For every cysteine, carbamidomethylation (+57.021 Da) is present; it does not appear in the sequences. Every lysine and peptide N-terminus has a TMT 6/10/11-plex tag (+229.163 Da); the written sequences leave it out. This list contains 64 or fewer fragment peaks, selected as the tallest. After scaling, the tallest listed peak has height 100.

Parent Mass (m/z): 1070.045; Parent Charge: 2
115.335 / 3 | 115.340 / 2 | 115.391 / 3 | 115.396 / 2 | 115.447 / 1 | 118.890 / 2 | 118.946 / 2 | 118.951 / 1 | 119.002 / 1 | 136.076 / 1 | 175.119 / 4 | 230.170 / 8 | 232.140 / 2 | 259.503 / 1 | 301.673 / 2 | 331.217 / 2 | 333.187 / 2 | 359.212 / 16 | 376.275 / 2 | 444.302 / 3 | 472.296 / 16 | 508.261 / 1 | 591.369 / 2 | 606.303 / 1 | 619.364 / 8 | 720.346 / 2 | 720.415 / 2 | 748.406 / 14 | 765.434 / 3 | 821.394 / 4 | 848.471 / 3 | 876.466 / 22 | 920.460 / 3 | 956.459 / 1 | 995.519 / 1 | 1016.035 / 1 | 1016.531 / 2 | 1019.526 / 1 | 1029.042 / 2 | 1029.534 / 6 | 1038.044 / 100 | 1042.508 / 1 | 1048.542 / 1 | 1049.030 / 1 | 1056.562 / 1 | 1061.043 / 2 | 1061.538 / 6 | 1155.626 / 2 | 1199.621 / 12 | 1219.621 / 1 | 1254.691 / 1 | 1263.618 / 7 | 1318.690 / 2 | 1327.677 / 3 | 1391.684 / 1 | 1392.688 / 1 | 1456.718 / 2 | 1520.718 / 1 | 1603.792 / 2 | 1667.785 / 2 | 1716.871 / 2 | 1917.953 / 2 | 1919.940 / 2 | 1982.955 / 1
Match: EIFEQPM(ox)VVTNCLTGR
Confidence in the match: 99%
Could also be: nothing close
Chemical formula: C89[13C]4H152N23[15N]O29S2
Monoisotopic mass: 2138.0703 Da
Share of listed intensity explained: 84%
Measured neutral mass: 2138.075 Da
Identified fragments:
115.335 / 3 <?> | 115.340 / 2 <?> | 115.391 / 3 <?> | 115.396 / 2 <?> | 115.447 / 1 <?> | 118.890 / 2 <?> | 118.946 / 2 <?> | 118.951 / 1 <?> | 119.002 / 1 <?> | 136.076 / 1 <?> | 175.119 / 4 <y1+> | 230.170 / 8 <cleaved tag> | 232.140 / 2 <y2+> | 259.503 / 1 <?> | 301.673 / 2 <?> | 331.217 / 2 <a1+> | 333.187 / 2 <y3+> | 359.212 / 16 <b1+> | 376.275 / 2 <?> | 444.302 / 3 <a2+> | 472.296 / 16 <b2+> | 508.261 / 1 <?> | 591.369 / 2 <a3+> | 606.303 / 1 <y5+> | 619.364 / 8 <b3+> | 720.346 / 2 <y6+> | 720.415 / 2 <a4+> | 748.406 / 14 <b4+> | 765.434 / 3 <?> | 821.394 / 4 <y7+> | 848.471 / 3 <a5+> | 876.466 / 22 <b5+> | 920.460 / 3 <y8+> | 956.459 / 1 <?> | 995.519 / 1 <?> | 1016.035 / 1 <?> | 1016.531 / 2 <?> | 1019.526 / 1 <y9+> | 1029.042 / 2 <?> | 1029.534 / 6 <?> | 1038.044 / 100 <parent-CH4SO++> | 1042.508 / 1 <?> | 1048.542 / 1 <?> | 1049.030 / 1 <?> | 1056.562 / 1 <?> | 1061.043 / 2 <parent-H2O++> | 1061.538 / 6 <parent-H2O++ M+1> | 1155.626 / 2 <b8-CH4SO+> | 1199.621 / 12 <y11-CH4SO+> | 1219.621 / 1 <b8+> | 1254.691 / 1 <b9-CH4SO+> | 1263.618 / 7 <y11+> | 1318.690 / 2 <b9+> | 1327.677 / 3 <y12-CH4SO+> | 1391.684 / 1 <y12+> | 1392.688 / 1 <y12+ M+1> | 1456.718 / 2 <y13-CH4SO+> | 1520.718 / 1 <y13+> | 1603.792 / 2 <y14-CH4SO+> | 1667.785 / 2 <y14+> | 1716.871 / 2 <y15-CH4SO+> | 1917.953 / 2 <?> | 1919.940 / 2 <?> | 1982.955 / 1 <?>

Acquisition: The sample derives from Oceanidesulfovibrio marinus. Conditions of this sample: run type: fraction series; strain: CS1; material: cells. Proteins were subjected to digestion with trypsin. Data were collected with HCD fragmentation on Q Exactive Plus.